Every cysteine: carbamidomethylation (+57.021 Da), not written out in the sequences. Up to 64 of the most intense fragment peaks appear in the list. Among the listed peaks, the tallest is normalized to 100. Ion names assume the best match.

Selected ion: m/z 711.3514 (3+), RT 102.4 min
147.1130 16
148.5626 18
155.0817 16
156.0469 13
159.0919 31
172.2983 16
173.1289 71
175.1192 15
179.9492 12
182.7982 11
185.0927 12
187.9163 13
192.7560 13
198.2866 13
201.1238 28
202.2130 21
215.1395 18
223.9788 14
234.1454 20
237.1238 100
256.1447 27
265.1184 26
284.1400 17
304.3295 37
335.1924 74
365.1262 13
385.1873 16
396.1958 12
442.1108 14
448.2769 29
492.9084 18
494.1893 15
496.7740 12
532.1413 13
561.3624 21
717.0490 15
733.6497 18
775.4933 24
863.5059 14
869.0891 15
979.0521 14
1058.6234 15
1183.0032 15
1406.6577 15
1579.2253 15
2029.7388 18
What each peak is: 147.1130 -> y1 +K, 234.1454 -> y2 +S, 335.1924 -> y3 +T, 448.2769 -> y4 +L, 561.3624 -> y5 +L, 775.4933 -> y7 +TL, 1058.6234 -> y9 +PW, 265.1184 -> b2 +TY, 237.1238 -> a2, 385.1873 -> internal-PWT
First choice: TYCDFTTAGGPWTLLLTSK
Confidence in the match: highly likely
Calculated monoisotopic mass: 2131.0296 Da; Precursor error: +1.3 ppm; Matched intensity: 34%; Cleavages seen: 8 of 18; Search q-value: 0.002; Residues the ladder does not order: T1-Y2, C3-G10, P11-W12, T13-L14

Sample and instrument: Enzyme used for proteolysis: trypsin. Instrument = Q Exactive.